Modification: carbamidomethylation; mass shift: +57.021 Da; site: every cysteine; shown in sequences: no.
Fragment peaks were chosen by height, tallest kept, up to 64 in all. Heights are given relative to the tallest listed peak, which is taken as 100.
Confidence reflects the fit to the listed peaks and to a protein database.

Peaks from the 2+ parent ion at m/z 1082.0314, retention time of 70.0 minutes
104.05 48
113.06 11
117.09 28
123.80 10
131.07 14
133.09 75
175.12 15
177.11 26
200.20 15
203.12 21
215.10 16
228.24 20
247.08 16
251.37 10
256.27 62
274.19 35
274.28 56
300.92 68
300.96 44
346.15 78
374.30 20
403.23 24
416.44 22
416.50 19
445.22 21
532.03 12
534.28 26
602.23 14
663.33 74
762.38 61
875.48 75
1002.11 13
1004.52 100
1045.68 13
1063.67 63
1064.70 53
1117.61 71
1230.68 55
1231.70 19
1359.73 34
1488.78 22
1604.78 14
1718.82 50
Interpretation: VDMVDDEELLELVEMEVR, probability 99%
Modifications: none | Molecular formula: C91H151N21O35S2 | Theoretical neutral mass: 2162.0123 Da | Precursor error: +16.6 ppm | Backbone bonds with an ion: 15 of 17 | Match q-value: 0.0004 | Neutral mass: 2162.048 Da | Residues the ladder does not order: V1-D2
Fragment annotation:
  175.12 y1
  274.19 y2
  403.23 y3
  534.28 y4
  663.33 y5
  762.38 y6
  875.48 y7
  1004.52 y8
  1117.61 y9
  1230.68 y10
  1359.73 y11
  1488.78 y12
  1718.82 y14
  215.10 b2
  346.15 b3
  445.22 b4
  247.08 internal DM
  104.05 immonium M

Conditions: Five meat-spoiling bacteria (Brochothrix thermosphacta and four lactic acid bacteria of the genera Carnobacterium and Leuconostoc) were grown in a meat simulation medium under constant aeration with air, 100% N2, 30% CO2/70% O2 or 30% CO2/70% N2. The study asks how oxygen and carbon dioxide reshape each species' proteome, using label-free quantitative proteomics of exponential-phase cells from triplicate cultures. Sample conditions: material: bacterial cells; medium: meat simulation medium; time: exponential growth phase. Digest: trypsin. Acquisition: HCD on Q Exactive HF-X.